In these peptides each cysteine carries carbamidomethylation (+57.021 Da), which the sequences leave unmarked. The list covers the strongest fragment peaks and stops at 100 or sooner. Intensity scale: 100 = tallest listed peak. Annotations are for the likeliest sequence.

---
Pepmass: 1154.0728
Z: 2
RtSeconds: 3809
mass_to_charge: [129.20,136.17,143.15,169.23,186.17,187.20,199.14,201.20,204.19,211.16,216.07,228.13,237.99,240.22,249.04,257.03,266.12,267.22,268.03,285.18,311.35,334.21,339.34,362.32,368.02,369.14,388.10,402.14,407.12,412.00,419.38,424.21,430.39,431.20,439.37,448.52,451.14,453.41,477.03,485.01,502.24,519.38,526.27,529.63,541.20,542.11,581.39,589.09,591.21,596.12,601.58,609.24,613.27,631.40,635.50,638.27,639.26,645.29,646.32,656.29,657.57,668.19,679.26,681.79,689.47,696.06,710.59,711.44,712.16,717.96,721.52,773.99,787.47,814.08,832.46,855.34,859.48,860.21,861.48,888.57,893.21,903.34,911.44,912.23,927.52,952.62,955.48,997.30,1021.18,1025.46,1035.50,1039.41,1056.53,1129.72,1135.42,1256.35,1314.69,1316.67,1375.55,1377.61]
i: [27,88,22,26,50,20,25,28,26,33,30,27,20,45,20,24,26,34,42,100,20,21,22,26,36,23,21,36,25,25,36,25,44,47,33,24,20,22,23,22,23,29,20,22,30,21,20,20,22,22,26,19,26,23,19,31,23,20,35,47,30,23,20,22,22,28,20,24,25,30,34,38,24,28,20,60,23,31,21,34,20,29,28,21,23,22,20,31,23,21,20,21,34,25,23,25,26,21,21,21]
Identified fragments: {"y2": 204.19, "y6": 656.29, "y7": 787.47, "y8": 888.57, "y9": 1035.50, "b2": 186.17, "b3": 285.18, "b8": 832.46, "y1-H2O": 129.20, "y5-NH3": 502.24, "b2-NH3": 169.23, "b3-H2O": 267.22, "b4-H2O": 430.39, "b4-NH3": 431.20, "b6-NH3": 631.40, "b9-H2O": 927.52, "y5 or a5": 519.38, "immonium Y": 136.17}
Possible identities:
- QGVYVTSPLVNNFTMHSDLGK: 99%
Calculated monoisotopic mass: 2306.1365 Da
Share of listed intensity explained: 25%
Cleavages seen: 8 of 20
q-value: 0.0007
Protein match: Vacuolar protein sorting-associated protein 37A (VPS37A, Q8NEZ2)
Precursor neutral mass: 2306.131 Da
Order not shown by the fragments: Q1-G2, Y4-P8, L9-N12, H16-L19, G20-K21

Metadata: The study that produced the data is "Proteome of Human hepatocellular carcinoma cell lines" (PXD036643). The sample comes from Homo sapiens. Cells lysed in T-PER with sonication, FASP trypsin digestion, high-pH reversed-phase tip fractionation into six fractions; nanoLC C18 80-min gradient on Orbitrap Fusion Lumos, DDA with HCD and ion-trap MS2. Sample details: run type: fraction series; strain: HCCLM3; material: cultured cells; health: hepatocellular carcinoma; medium: DMEM with 10% fetal bovine serum; extract: whole-cell lysate tryptic peptides, high-pH reversed-phase fractionated; fraction: 6. The protease used was trypsin. Fragmented by HCD. Fragment masses are of low resolution, good to about 0.5 m/z.